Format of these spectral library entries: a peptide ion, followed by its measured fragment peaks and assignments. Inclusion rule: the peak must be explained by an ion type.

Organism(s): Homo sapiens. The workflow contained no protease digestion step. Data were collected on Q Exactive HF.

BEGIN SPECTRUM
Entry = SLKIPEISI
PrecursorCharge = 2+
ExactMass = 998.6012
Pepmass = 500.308
# M/Z, abundance, assignment
70.066, 17, imm P
84.081, 13, imm K-NH3
86.097, 100, imm L/I
132.102, 35, y1
173.128, 41, a2
201.124, 12, b2
219.133, 49, y2
227.102, 8, PE internal
329.217, 6, b3
340.184, 12, IPE internal
424.290, 5, b4-H2O
427.217, 4, PEIS internal
442.300, 20, b4
453.271, 3, IPEI internal
468.281, 5, KIPE internal
558.310, 3, y5
640.402, 11, a6
650.383, 3, b6-H2O
668.397, 24, b6
753.485, 16, a7
781.474, 7, b7
799.489, 3, y7
END SPECTRUM
Assignment confidence: confident, 99%